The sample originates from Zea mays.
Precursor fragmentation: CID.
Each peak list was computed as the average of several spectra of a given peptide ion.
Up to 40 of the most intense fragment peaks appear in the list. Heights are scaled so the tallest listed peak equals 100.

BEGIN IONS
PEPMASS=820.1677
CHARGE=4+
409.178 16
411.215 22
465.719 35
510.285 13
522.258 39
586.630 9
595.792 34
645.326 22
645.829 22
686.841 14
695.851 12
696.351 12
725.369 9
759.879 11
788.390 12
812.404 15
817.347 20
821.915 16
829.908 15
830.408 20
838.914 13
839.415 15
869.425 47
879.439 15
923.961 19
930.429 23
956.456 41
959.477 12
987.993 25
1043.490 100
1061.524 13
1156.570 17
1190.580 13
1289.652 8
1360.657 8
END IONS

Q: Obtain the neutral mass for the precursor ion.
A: 3276.642 Da, the result of (m/z minus 1.00728) times 4.

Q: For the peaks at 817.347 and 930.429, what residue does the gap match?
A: Measured gap 113.082 versus residue mass 113.084: a match to leucine or isoleucine (L/I).

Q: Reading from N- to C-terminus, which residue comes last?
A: Lysine (K)

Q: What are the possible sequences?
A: HTHPAGSELLFVTQGTVAAGFISSGSNTVYTK
Certainty: 0.99
Competing matches: none

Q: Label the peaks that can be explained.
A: y8+ 869.43; y9+ 956.46; b10++ 522.26; b9++ 465.72; b11++ 595.79; b20++ 987.99; b9+ 930.43; b12++ isotope 645.83; y3+ 411.22; b12++ 645.33; b16-H2O++ isotope 830.41; b8+ 817.35; b18++ 923.96; y11+ 1156.57; b8++ 409.18; y7+ 812.40; b16-H2O++ 829.91; b17-H2O++ 879.44; b16++ isotope 839.42; b13-H2O++ 686.84; b11+ 1190.58; b16++ 838.91; b21++ 1061.52; y4+ 510.29; b13++ isotope 696.35; b19++ 959.48; b15++ 788.39; b13++ 695.85; b14++ 759.88; y6+ 725.37; y13+ 1360.66; b12+ 1289.65

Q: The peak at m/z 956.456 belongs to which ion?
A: The peak at m/z 956.456 is assigned to y9+, which represents the last 9 residues (SGSNTVYTK), charge 1+.

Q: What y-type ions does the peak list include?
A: y3, y4, y6, y7, y8, y9, y11 and y13.

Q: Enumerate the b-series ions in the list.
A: b8, b9, b10, b11, b12, b13, b14, b15, b16, b18, b19, b20 and b21.